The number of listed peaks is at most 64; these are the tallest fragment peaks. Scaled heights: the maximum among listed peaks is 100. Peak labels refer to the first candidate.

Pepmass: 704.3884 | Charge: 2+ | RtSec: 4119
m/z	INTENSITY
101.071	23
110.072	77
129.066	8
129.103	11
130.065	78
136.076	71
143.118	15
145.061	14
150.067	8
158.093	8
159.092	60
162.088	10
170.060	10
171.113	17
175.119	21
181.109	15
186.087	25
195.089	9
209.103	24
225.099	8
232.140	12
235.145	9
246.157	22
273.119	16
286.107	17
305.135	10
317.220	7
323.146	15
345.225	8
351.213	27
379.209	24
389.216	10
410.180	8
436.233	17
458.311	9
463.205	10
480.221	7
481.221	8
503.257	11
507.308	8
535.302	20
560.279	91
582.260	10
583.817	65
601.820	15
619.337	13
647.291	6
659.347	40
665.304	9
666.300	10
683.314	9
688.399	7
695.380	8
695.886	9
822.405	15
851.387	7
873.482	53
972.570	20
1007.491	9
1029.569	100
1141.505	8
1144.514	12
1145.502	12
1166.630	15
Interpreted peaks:
y10 1029.569
H immonium 110.072
y11²⁺ 583.817
y8 873.482
a4 351.213
b4 379.209
Q immonium 101.071
y1 175.119
b6 535.302
b5 436.233
b2 171.113
y11 1166.630
a2 143.118
y12²⁺ 619.337
y2 232.140
p-NH3²⁺ 695.886
y4 458.311
a6 507.308
p-H2O²⁺ 695.380
y3 345.225
y1-NH3 158.093
y6 688.399
Best hit: GIAHGVGQTEILGR
Confidence in the match: 0.99
Close rivals: none close
Elemental formula: C60H102N20O19
Theoretical neutral mass: 1406.7630 Da
Precursor error: -0.5 ppm
Matched intensity: 42%
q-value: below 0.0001
Precursor neutral mass: 1406.762 Da
Residues whose order the peaks leave open: G1-I2, G7-Q8, T9-E10

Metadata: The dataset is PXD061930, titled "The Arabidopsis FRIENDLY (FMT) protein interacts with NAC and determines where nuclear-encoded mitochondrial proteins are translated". Sampled organism(s): Arabidopsis thaliana. Sample details: material: seedlings; time: 8 days growth, 6 h biotin labelling; medium: liquid medium; extract: streptavidin-purified biotinylated proteins, on-bead trypsin digest. The protease here was trypsin. Recorded on Q Exactive Plus.